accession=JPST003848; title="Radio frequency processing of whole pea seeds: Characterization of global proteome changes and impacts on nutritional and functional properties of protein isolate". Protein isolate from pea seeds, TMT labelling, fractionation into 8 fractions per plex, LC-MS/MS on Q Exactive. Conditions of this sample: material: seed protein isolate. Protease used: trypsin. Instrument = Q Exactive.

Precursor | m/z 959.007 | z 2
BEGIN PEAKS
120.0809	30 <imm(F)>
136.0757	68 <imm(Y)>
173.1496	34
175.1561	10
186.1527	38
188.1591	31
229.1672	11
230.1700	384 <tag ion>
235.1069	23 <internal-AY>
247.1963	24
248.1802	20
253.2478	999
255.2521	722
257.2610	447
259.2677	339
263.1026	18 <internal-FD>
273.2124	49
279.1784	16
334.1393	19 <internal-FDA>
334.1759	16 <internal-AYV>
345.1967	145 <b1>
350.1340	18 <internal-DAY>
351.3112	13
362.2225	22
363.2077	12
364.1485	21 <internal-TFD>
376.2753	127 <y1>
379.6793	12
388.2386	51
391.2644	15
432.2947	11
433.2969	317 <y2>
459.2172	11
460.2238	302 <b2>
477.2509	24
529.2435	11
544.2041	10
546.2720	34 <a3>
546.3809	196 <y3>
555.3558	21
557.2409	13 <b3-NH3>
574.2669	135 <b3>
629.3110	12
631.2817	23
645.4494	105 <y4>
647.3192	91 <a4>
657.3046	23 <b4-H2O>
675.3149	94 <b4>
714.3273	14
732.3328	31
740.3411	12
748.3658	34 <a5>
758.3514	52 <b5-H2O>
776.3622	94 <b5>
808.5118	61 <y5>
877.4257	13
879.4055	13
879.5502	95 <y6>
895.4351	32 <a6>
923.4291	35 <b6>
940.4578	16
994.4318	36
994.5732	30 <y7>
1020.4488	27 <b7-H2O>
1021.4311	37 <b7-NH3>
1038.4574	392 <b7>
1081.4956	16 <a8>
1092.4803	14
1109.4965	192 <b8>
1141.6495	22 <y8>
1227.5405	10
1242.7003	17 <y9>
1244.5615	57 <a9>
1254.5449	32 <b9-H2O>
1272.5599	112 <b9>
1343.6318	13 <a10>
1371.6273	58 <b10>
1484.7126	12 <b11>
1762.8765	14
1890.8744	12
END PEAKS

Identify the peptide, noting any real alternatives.
[TMT6plex]-DDNTTFDAYVIGK[TMT6plex], 99%

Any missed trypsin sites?
It has none.

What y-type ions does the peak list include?
y1, y2, y3, y4, y5, y6, y7, y8 and y9.

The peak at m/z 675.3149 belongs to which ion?
That peak, m/z 675.3149, is b4: the first 4 residues (DDNT), charge 1+.

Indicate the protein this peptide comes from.
Dienelactone hydrolase domain-containing protein (KIW84_075466, A0A9D4VWR4, Pisum sativum), residues 47 to 59.